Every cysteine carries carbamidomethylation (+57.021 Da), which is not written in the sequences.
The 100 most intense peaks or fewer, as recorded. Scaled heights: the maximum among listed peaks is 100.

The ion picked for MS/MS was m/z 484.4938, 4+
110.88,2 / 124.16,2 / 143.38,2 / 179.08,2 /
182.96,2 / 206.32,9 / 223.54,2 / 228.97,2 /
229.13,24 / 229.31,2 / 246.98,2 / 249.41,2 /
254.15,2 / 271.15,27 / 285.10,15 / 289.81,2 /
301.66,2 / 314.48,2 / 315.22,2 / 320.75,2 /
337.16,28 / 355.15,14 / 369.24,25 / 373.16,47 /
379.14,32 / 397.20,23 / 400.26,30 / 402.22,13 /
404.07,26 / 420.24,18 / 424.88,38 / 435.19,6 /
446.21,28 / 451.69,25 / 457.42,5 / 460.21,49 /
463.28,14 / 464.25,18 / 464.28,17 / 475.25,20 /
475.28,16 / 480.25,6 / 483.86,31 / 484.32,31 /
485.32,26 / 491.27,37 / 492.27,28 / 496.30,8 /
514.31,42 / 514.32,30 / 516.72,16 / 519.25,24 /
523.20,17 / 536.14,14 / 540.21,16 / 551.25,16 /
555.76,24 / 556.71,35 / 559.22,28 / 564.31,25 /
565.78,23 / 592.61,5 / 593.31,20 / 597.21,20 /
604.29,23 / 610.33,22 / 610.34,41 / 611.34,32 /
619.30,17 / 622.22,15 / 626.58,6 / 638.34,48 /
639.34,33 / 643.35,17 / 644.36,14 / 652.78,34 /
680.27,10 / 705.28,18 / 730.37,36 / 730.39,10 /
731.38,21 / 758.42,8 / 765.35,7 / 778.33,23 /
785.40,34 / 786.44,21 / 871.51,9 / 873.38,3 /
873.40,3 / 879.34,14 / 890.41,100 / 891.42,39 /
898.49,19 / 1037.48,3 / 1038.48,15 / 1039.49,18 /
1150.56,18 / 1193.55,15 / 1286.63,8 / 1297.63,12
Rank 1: RPPS[-18.0106]AFFLFCSENRPK
Confidence in the match: fairly confident
Mods: dehydration on S4 | Chemical formula: C89H131N25O22S | Mass error: -8.3 ppm | Taxon: Mus musculus | Residues the ladder does not order: R1-S4, N13-K16
Ions assigned:
- 402.22: b4-H2O
- 420.24: b4
- 463.28: a5
- 491.27: b5
- 514.31: y4
- 519.25: y8^2
- 610.34: a6
- 611.34: a6 13C
- 638.34: b6
- 639.34: b6 13C
- 643.35: y5
- 644.36: y5 13C
- 730.39: y6
- 785.40: b7
- 873.38: y7-NH3
- 890.41: y7
- 891.42: y7 13C
- 898.49: b8
- 1037.48: y8
- 1150.56: y9
- 1297.63: y10

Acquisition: The sample is from Mus musculus. Conditions of this sample: material: spleen macrophages; health: beta-thalassemia; genotype: Hbbth3/+ (heterozygous beta1/beta2 globin deletion). Proteins were cut into peptides with trypsin. Instrument | timsTOF Pro 2.